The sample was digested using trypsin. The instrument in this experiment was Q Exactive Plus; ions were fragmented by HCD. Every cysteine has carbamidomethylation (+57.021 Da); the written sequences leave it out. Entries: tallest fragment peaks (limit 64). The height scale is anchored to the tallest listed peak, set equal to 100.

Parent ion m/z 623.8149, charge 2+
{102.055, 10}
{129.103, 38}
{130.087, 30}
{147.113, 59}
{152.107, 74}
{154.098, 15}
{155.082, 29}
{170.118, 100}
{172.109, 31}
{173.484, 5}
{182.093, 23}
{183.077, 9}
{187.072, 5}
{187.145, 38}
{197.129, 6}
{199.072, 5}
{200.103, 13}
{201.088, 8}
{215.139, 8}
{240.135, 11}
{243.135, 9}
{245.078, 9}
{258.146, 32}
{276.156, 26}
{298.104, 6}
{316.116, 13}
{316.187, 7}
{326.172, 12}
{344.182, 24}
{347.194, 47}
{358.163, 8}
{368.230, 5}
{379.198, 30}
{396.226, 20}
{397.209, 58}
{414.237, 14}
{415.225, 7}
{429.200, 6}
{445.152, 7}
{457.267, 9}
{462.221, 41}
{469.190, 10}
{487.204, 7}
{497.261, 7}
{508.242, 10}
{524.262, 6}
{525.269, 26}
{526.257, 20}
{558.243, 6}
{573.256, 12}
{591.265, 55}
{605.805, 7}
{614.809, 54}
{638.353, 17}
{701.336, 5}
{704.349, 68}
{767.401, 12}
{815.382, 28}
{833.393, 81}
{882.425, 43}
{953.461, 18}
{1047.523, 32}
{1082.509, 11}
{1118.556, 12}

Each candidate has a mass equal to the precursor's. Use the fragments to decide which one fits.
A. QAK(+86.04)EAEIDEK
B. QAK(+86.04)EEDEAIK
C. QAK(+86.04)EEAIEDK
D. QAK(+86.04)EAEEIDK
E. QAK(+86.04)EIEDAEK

Option E. For the b and y ions, the match counts are 9 for A, 8 for B, 8 for C, 8 for D and 12 for E.

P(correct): 90%
Interpreted peaks:
y1	147.11
y2	276.16
y3	347.19
y4	462.22
y5	591.27
y6	704.35
y7	833.39
y8	1047.52
y8^2	524.26
y9	1118.56
b2	200.10
b3	414.24
y1-H2O	129.10
y1-NH3	130.09
y2-H2O	258.15
y5-H2O	573.26
y7-H2O	815.38
b2-H2O	182.09
b2-NH3	183.08
b3-H2O	396.23
b3-NH3	397.21
b4-H2O	525.27
b4-NH3	526.26
b5-H2O	638.35
b6-H2O	767.40
b7-H2O	882.43
b8-H2O	953.46
b9-H2O	1082.51
a2	172.11
parent-H2O^2	614.81
int. DA	187.07
int. AE	201.09
int. EI-CO	215.14
int. EI	243.14
int. ED	245.08
int. EDA-H2O	298.10
int. EDA	316.12
int. K(+86.04)E-CO	316.19
int. K(+86.04)E-H2O	326.17
int. K(+86.04)E	344.18
int. IED	358.16
int. IEDA	429.20
int. K(+86.04)EI	457.27
int. EIED	487.20
E immonium	102.06